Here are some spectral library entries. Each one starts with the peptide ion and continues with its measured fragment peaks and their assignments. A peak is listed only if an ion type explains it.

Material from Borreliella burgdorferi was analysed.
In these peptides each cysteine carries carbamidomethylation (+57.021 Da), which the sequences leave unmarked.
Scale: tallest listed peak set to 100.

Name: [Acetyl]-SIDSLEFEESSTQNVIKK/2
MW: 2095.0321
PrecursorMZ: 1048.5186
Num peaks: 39
129.102 21 y1-H2O
147.113 11 y1
173.128 12 int(SL-CO)
201.123 17 int(SL)
203.066 6 int(DS)
242.187 5 int(IK)
243.134 7 b2
275.208 18 y2
298.140 20 int(IDS-H2O)
316.151 33 int(IDS)
330.166 10 a3
388.293 16 y3
406.162 5 int(EFE)
445.194 12 b4
487.360 6 y4
558.278 7 b5
601.405 12 y5
705.368 7 y12^2
729.464 11 y6
760.885 5 y13-H2O^2
769.889 8 y13^2
826.432 6 y14^2
830.512 14 y7
917.544 25 y8
1004.576 47 y9
1115.607 8 y10-H2O
1116.596 5 y10-NH3
1133.618 50 y10
1244.648 10 y11-H2O
1262.661 71 y11
1391.718 6 y12-H2O
1392.706 9 y12-NH3
1409.729 100 y12
1520.761 17 y13-H2O
1521.760 19 y13-H2O M+1
1538.771 78 y13
1651.854 16 y14
1738.889 11 y15
1853.912 11 y16
Conf.: highly likely